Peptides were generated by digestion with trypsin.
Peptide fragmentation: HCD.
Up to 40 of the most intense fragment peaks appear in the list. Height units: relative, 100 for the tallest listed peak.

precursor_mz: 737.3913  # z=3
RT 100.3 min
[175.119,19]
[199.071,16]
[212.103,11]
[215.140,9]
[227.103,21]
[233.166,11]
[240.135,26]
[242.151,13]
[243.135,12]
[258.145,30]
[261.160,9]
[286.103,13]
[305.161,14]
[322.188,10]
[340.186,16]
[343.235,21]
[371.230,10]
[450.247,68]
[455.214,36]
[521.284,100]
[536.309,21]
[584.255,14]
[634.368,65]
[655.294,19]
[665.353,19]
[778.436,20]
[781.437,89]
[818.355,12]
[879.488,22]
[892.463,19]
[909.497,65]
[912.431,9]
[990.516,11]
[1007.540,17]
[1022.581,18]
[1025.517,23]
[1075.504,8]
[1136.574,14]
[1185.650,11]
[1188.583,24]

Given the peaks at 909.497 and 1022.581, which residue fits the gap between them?
Gap: 113.084 | Match: leucine or isoleucine (L/I) | Residue mass: 113.084

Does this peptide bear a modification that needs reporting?
No, none to report.

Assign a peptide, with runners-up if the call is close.
LSGLPELDEAYIQFLAGAFR
P(correct): 99%

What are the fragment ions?
175.119	y(1)
322.188	y(2)
450.247	y(4)
521.284	y(5)
634.368	y(6)
781.437	y(7)
909.497	y(8)
1022.581	y(9)
1185.650	y(10)
258.145	b(3)
371.230	b(4)
1025.517	b(10)
1188.583	b(11)
305.161	y(2)-NH3
892.463	y(8)-NH3
240.135	b(3)-H2O
343.235	a(4)
215.140	internal-EL-CO
227.103	internal-PE
233.166	internal-FL-CO
242.151	internal-IQ
243.135	internal-EL
261.160	internal-FL
340.186	internal-LPE
455.214	internal-PELD
584.255	internal-PELDE
655.294	internal-PELDEA
Looks chimeric with: DTSPNSGVGFLEQTLEFLEK, charge 3, m/z 737.70; its peaks: y(4) 536.309, y(5) 665.353, y(6) 778.436, y(7) 879.488, y(8) 1007.540, b(11) 1075.504